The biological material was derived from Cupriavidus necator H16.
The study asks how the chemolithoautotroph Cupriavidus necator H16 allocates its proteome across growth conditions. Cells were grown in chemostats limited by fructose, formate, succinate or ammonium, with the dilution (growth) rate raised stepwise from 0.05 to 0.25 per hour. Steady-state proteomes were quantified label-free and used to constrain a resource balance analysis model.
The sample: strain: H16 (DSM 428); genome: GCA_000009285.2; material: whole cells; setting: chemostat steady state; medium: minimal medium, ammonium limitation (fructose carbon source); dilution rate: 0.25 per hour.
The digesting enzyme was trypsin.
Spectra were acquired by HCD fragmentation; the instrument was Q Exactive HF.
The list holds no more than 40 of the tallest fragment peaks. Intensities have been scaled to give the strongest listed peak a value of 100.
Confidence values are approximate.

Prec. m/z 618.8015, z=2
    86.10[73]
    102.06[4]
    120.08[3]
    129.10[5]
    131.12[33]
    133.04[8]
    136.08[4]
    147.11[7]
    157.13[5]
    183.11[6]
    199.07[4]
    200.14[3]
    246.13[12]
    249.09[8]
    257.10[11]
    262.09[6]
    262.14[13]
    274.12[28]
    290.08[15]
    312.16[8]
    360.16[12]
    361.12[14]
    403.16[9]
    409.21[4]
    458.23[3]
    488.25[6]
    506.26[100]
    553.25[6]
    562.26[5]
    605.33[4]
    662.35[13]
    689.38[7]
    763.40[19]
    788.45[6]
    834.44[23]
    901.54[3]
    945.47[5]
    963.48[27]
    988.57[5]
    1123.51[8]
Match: IC(cam)EATGVPFDK
Confidence: secure
Calculated mass: 1235.5856 Da
Precursor error: +2.3 ppm
Share of listed intensity explained: 80%
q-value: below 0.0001
Source protein: Small ribosomal subunit protein uS13 (rpsM, Q0K642)
Taxon: Cupriavidus necator
Observed mass: 1235.588 Da
Order not shown by the fragments: none
Labelled peaks: immonium L/I = 86.10; immonium E = 102.06; immonium F = 120.08; y1-H2O = 129.10; immonium C(cam) = 133.04; y1 = 147.11; a2 = 246.13; C(cam)E-CO internal = 262.09; y2 = 262.14; b2 = 274.12; C(cam)E internal = 290.08; PFD internal = 360.16; C(cam)EA internal = 361.12; b3 = 403.16; y3 = 409.21; y4-H2O = 488.25; y4 = 506.26; y10-H2O(2+) = 553.25; y10(2+) = 562.26; y5 = 605.33; y6 = 662.35; y7 = 763.40; y8 = 834.44; y9-H2O = 945.47; y9 = 963.48; y10 = 1123.51